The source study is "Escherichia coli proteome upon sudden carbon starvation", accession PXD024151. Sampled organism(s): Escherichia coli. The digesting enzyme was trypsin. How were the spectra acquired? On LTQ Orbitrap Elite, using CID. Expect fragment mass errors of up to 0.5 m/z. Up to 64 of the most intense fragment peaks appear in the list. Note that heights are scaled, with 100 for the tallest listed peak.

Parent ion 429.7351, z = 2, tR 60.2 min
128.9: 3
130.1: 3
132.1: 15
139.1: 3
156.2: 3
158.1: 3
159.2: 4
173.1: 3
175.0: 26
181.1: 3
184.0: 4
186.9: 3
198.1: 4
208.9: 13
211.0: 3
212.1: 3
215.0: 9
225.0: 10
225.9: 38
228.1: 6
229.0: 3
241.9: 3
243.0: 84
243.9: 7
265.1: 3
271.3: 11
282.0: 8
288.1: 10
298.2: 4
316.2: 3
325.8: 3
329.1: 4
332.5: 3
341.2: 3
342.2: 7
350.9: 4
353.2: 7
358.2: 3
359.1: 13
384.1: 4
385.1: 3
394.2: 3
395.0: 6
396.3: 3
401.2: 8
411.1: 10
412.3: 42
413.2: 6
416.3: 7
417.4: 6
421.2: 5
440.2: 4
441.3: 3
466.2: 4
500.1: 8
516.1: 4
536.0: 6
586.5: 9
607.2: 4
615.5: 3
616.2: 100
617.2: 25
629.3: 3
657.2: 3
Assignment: NQWAALR
Certainty: very likely, 95%
PTMs: none; Chemical formula: C38H59N13O10; Error: +5.7 ppm; Backbone bonds with an ion: 4 of 6; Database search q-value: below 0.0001; From protein: Pantothenate kinase (coaA, P0A6I5); Location: 18-24; Organism: Escherichia coli; Neutral mass: 857.456 Da
Identified fragments: y1 at 175.0, a2 at 215.0, b2-H2O at 225.0, b2-NH3 at 225.9, b2 at 243.0, y2 at 288.1, y3-NH3 at 342.2, y3 at 359.1, a3 at 401.2, b3-H2O at 411.1, b4 at 500.1, y5 at 616.2, y5 isotope at 617.2